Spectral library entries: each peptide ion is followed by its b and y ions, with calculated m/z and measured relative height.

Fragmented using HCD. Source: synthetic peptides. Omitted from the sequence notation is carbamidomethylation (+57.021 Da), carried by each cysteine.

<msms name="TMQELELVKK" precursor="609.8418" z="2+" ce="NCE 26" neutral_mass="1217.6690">
<peaks>
<peak MZ="986.588" abundance="100" ion="y8"/>
<peak MZ="493.798" abundance="60" ion="y8(2+)"/>
<peak MZ="858.529" abundance="54" ion="y7"/>
<peak MZ="559.318" abundance="53" ion="y9(2+)"/>
<peak MZ="147.113" abundance="50" ion="y1"/>
<peak MZ="233.095" abundance="44" ion="b2"/>
<peak MZ="275.208" abundance="39" ion="y2"/>
<peak MZ="616.403" abundance="12" ion="y5"/>
<peak MZ="361.154" abundance="10" ion="b3"/>
<peak MZ="487.360" abundance="10" ion="y4"/>
<peak MZ="732.323" abundance="9" ion="b6"/>
<peak MZ="490.197" abundance="9" ion="b4"/>
</peaks>
</msms>

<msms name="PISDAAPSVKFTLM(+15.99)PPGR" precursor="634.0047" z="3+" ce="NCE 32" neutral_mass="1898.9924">
<peaks>
<peak MZ="845.435" abundance="100" ion="y16(2+)"/>
<peak MZ="673.368" abundance="56" ion="y12(2+)"/>
<peak MZ="426.246" abundance="46" ion="y4"/>
<peak MZ="934.482" abundance="40" ion="y8"/>
<peak MZ="211.144" abundance="37" ion="b2"/>
<peak MZ="787.413" abundance="27" ion="y7"/>
<peak MZ="555.277" abundance="17" ion="b6"/>
<peak MZ="901.977" abundance="17" ion="y17(2+)"/>
<peak MZ="1062.576" abundance="16" ion="y9"/>
<peak MZ="413.203" abundance="15" ion="b4"/>
<peak MZ="744.406" abundance="15" ion="y14(2+)"/>
<peak MZ="708.887" abundance="13" ion="y13(2+)"/>
<peak MZ="686.365" abundance="12" ion="y6"/>
<peak MZ="573.281" abundance="12" ion="y5"/>
<peak MZ="1345.730" abundance="11" ion="y12"/>
<peak MZ="531.792" abundance="11" ion="y9(2+)"/>
<peak MZ="801.919" abundance="11" ion="y15(2+)"/>
<peak MZ="298.176" abundance="9" ion="b3"/>
<peak MZ="484.240" abundance="7" ion="b5"/>
<peak MZ="664.366" abundance="6" ion="b13(2+)"/>
<peak MZ="581.326" abundance="5" ion="y10(2+)"/>
<peak MZ="175.119" abundance="4" ion="y1"/>
<peak MZ="739.362" abundance="4" ion="b8"/>
<peak MZ="1161.645" abundance="4" ion="y10"/>
<peak MZ="838.430" abundance="3" ion="b9"/>
<peak MZ="329.193" abundance="3" ion="y3"/>
<peak MZ="624.842" abundance="3" ion="y11(2+)"/>
<peak MZ="786.411" abundance="3" ion="b15(2+)"/>
<peak MZ="1248.677" abundance="1" ion="y11"/>
<peak MZ="966.525" abundance="1" ion="b10"/>
<peak MZ="557.301" abundance="1" ion="b11(2+)"/>
<peak MZ="652.330" abundance="1" ion="b7"/>
</peaks>
</msms>

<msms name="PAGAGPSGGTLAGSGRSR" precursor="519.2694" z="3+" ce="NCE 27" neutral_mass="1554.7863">
<peaks>
<peak MZ="694.355" abundance="100" ion="y16(2+)"/>
<peak MZ="729.874" abundance="53" ion="y17(2+)"/>
<peak MZ="630.326" abundance="49" ion="y14(2+)"/>
<peak MZ="601.815" abundance="31" ion="y13(2+)"/>
<peak MZ="169.097" abundance="16" ion="b2"/>
<peak MZ="665.845" abundance="12" ion="y15(2+)"/>
<peak MZ="297.156" abundance="10" ion="b4"/>
<peak MZ="226.119" abundance="8" ion="b3"/>
<peak MZ="354.177" abundance="5" ion="b5"/>
<peak MZ="509.773" abundance="3" ion="y11(2+)"/>
<peak MZ="553.289" abundance="2" ion="y12(2+)"/>
<peak MZ="481.262" abundance="1" ion="y10(2+)"/>
<peak MZ="619.327" abundance="1" ion="y6"/>
<peak MZ="753.353" abundance="1" ion="b10"/>
<peak MZ="262.151" abundance="1" ion="y2"/>
<peak MZ="690.364" abundance="1" ion="y7"/>
<peak MZ="175.119" abundance="1" ion="y1"/>
<peak MZ="538.262" abundance="1" ion="b7"/>
<peak MZ="345.686" abundance="1" ion="y7(2+)"/>
<peak MZ="402.228" abundance="1" ion="y8(2+)"/>
<peak MZ="691.345" abundance="1" ion="b17(2+)"/>
<peak MZ="310.167" abundance="1" ion="y6(2+)"/>
<peak MZ="451.230" abundance="1" ion="b6"/>
<peak MZ="866.437" abundance="1" ion="b11"/>
<peak MZ="562.306" abundance="1" ion="y5"/>
<peak MZ="803.448" abundance="1" ion="y8"/>
<peak MZ="595.283" abundance="1" ion="b8"/>
</peaks>
</msms>

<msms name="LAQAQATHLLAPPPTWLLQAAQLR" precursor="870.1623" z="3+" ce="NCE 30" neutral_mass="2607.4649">
<peaks>
<peak MZ="1118.632" abundance="100" ion="b11"/>
<peak MZ="745.928" abundance="96" ion="y13(2+)"/>
<peak MZ="697.401" abundance="86" ion="y12(2+)"/>
<peak MZ="799.478" abundance="44" ion="y7"/>
<peak MZ="1047.595" abundance="35" ion="b10"/>
<peak MZ="686.394" abundance="33" ion="y6"/>
<peak MZ="934.510" abundance="31" ion="b9"/>
<peak MZ="1296.742" abundance="29" ion="y11"/>
<peak MZ="1393.795" abundance="22" ion="y12"/>
<peak MZ="912.562" abundance="21" ion="y8"/>
<peak MZ="558.336" abundance="20" ion="y5"/>
<peak MZ="487.299" abundance="15" ion="y4"/>
<peak MZ="821.426" abundance="13" ion="b8"/>
<peak MZ="1098.642" abundance="11" ion="y9"/>
<peak MZ="175.119" abundance="8" ion="y1"/>
<peak MZ="648.875" abundance="8" ion="y11(2+)"/>
<peak MZ="1199.690" abundance="8" ion="y10"/>
<peak MZ="1490.848" abundance="8" ion="y13"/>
<peak MZ="416.262" abundance="7" ion="y3"/>
<peak MZ="467.759" abundance="7" ion="b9(2+)"/>
<peak MZ="288.203" abundance="7" ion="y2"/>
<peak MZ="313.187" abundance="6" ion="b3"/>
<peak MZ="559.819" abundance="5" ion="b11(2+)"/>
<peak MZ="608.346" abundance="5" ion="b12(2+)"/>
<peak MZ="411.217" abundance="4" ion="b8(2+)"/>
<peak MZ="1215.684" abundance="3" ion="b12"/>
<peak MZ="524.301" abundance="2" ion="b10(2+)"/>
<peak MZ="185.128" abundance="2" ion="b2"/>
<peak MZ="583.320" abundance="2" ion="b6"/>
<peak MZ="384.224" abundance="2" ion="b4"/>
</peaks>
</msms>

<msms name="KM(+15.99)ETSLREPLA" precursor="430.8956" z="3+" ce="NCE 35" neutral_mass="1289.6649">
<peaks>
<peak MZ="496.247" abundance="100" ion="b8(2+)"/>
<peak MZ="544.774" abundance="40" ion="b9(2+)"/>
<peak MZ="431.726" abundance="17" ion="b7(2+)"/>
<peak MZ="601.316" abundance="7" ion="b10(2+)"/>
<peak MZ="276.138" abundance="6" ion="b2"/>
<peak MZ="405.180" abundance="3" ion="b3"/>
<peak MZ="203.139" abundance="3" ion="y2"/>
<peak MZ="585.336" abundance="3" ion="y5"/>
<peak MZ="593.260" abundance="2" ion="b5"/>
<peak MZ="203.094" abundance="2" ion="b3(2+)"/>
<peak MZ="506.228" abundance="2" ion="b4"/>
<peak MZ="698.420" abundance="2" ion="y6"/>
<peak MZ="991.488" abundance="2" ion="b8"/>
<peak MZ="706.344" abundance="1" ion="b6"/>
<peak MZ="300.192" abundance="1" ion="y3"/>
<peak MZ="253.618" abundance="1" ion="b4(2+)"/>
</peaks>
</msms>

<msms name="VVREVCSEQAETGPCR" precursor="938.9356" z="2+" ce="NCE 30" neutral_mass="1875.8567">
<peaks>
<peak MZ="590.271" abundance="100" ion="y5"/>
<peak MZ="1287.600" abundance="81" ion="b11"/>
<peak MZ="918.410" abundance="72" ion="y8"/>
<peak MZ="1294.515" abundance="46" ion="y11"/>
<peak MZ="959.461" abundance="46" ion="b8"/>
<peak MZ="175.119" abundance="37" ion="y1"/>
<peak MZ="489.224" abundance="35" ion="y4"/>
<peak MZ="1134.484" abundance="30" ion="y10"/>
<peak MZ="355.245" abundance="27" ion="b3"/>
<peak MZ="839.867" abundance="25" ion="y14(2+)"/>
<peak MZ="1393.583" abundance="25" ion="y12"/>
<peak MZ="790.351" abundance="23" ion="y7"/>
<peak MZ="1522.626" abundance="23" ion="y13"/>
<peak MZ="1388.647" abundance="22" ion="b12"/>
<peak MZ="484.288" abundance="21" ion="b4"/>
<peak MZ="1158.557" abundance="21" ion="b10"/>
<peak MZ="1445.669" abundance="20" ion="b13"/>
<peak MZ="1087.520" abundance="17" ion="b9"/>
<peak MZ="719.314" abundance="16" ion="y6"/>
<peak MZ="432.202" abundance="14" ion="y3"/>
<peak MZ="743.387" abundance="14" ion="b6"/>
<peak MZ="1047.452" abundance="13" ion="y9"/>
<peak MZ="199.144" abundance="12" ion="b2"/>
<peak MZ="583.356" abundance="11" ion="b5"/>
<peak MZ="1702.752" abundance="10" ion="b15"/>
<peak MZ="830.419" abundance="8" ion="b7"/>
</peaks>
</msms>

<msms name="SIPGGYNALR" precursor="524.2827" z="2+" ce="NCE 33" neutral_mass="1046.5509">
<peaks>
<peak MZ="424.225" abundance="100" ion="y8(2+)"/>
<peak MZ="750.389" abundance="60" ion="y7"/>
<peak MZ="847.442" abundance="42" ion="y8"/>
<peak MZ="693.368" abundance="19" ion="y6"/>
<peak MZ="473.283" abundance="6" ion="y4"/>
<peak MZ="175.119" abundance="6" ion="y1"/>
<peak MZ="201.123" abundance="4" ion="b2"/>
<peak MZ="636.346" abundance="3" ion="y5"/>
<peak MZ="359.240" abundance="2" ion="y3"/>
<peak MZ="288.203" abundance="2" ion="y2"/>
<peak MZ="760.362" abundance="1" ion="b8"/>
</peaks>
</msms>